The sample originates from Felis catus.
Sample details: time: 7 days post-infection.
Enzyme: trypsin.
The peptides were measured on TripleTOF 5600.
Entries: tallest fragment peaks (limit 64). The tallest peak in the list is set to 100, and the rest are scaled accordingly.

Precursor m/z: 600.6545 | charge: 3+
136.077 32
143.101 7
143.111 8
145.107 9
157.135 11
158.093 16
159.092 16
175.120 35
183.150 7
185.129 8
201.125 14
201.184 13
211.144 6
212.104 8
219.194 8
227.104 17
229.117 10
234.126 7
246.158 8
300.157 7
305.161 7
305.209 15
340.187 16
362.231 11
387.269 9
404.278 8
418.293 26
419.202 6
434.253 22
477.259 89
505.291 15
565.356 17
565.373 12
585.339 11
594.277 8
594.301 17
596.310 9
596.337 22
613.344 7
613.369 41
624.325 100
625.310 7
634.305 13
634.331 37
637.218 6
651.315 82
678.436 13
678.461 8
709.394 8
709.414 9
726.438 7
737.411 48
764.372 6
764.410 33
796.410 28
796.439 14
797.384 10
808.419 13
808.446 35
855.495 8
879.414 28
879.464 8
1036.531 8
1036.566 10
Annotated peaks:
- internal LA-CO, 157.135
- y1-NH3, 158.093
- y1, 175.120
- internal LA, 185.129
- internal LD-CO, 201.125
- internal LD, 229.117
- internal ALD, 300.157
- y2-NH3, 305.161
- intact tag, 305.209
- b1, 362.231
- y3-NH3, 419.202
- b2, 477.259
- y5, 594.301
- a3, 596.337
- b3, 624.325
- y6-NH3, 634.305
- y6, 651.315
- a4, 709.414
- b4, 737.411
- y7, 764.410
- b5, 808.446
- y8, 879.414
- b7, 1036.566
Potential peptides:
1. [iTRAQ8plex]-GDFLALDLGGTNFR (99%)
Formula: C74[13C]7H126N21[15N]O24
Calculated mass: 1798.9521 Da
Explained intensity: 54%
Bond coverage: 10 of 13
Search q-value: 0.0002
Observed mass: 1798.942 Da
Residues the ladder does not order: G10-F13